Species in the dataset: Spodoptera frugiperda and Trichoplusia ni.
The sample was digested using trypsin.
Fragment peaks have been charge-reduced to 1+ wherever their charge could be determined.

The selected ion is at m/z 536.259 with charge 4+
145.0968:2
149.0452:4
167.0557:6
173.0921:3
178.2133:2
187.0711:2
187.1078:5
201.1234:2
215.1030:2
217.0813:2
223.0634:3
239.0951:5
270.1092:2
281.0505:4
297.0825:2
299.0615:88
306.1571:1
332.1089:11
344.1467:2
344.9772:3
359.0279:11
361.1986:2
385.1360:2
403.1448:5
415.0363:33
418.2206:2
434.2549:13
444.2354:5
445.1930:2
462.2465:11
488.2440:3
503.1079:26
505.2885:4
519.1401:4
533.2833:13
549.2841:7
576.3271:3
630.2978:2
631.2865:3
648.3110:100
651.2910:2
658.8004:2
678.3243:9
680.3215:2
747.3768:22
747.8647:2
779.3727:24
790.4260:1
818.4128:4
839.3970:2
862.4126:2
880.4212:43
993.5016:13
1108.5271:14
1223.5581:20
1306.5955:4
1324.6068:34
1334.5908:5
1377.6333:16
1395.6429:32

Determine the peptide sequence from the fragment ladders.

Precursor: m/z 536.259; charge: 4+; neutral mass: 2141.007 Da.

y series (read from the C-terminus; start 19.018, water plus a proton):
y? 434.2549: +415.2371 = a stretch of undetermined residues
y? 549.2841: +115.0292 = D
y? 678.3243: +129.0402 = E
y? 779.3727: +101.0484 = T
y? 880.4212: +101.0485 = T
y? 993.5016: +113.0804 = L/I
y? 1108.5271: +115.0255 = D
y? 1223.5581: +115.0310 = D
y? 1324.6068: +101.0487 = T
y? 1395.6429: +71.0361 = A
Mass difference, last y ion to MH+: 746.37 = a stretch of undetermined residues

The b ladder begins at 1.007 (a proton) and is read from the N-terminus:
b? 361.1986: +360.1913 = a stretch of undetermined residues
b? 462.2465: +101.0479 = T
b? 533.2833: +71.0368 = A
b? 648.3110: +115.0277 = D
b? 747.3768: +99.0658 = V
b? 818.4128: +71.0360 = A

Together the steps give [360.1913]TADVATDDLTTED[415.2371], with each open stretch written as its mass. Mass does not tell L from I, so L stands for either.

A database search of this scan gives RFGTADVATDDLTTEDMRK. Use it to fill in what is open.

- RFG: calculated 360.191, observed 360.1913
- MRK: calculated 415.237, observed 415.2371
Its calculated mass is 2141.006 Da, and the precursor gives 2141.007.

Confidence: 99%
Explained peaks: y3 (434.25); y4 (549.28); y5 (678.32); y6 (779.37); y7 (880.42); y8 (993.50); y9 (1108.53); y10 (1223.56); y11 (1324.61); y12 (1395.64); y13(2+) (747.86); b3 (361.20); b4 (462.25); b5 (533.28); b6 (648.31); b7 (747.38); b8 (818.41); y7-H2O (862.41); y11-H2O (1306.60); y12-H2O (1377.63); b4-H2O (444.24); b6-H2O (630.30); b6-NH3 (631.29); a5 (505.29); a8 (790.43); int. TA-CO (145.10); int. TA (173.09); int. AD (187.07); int. DV-CO (187.11); int. DV (215.10); int. TD (217.08); int. TDD (332.11); int. DDL (344.15); int. ATDD (403.14); int. TDDL (445.19)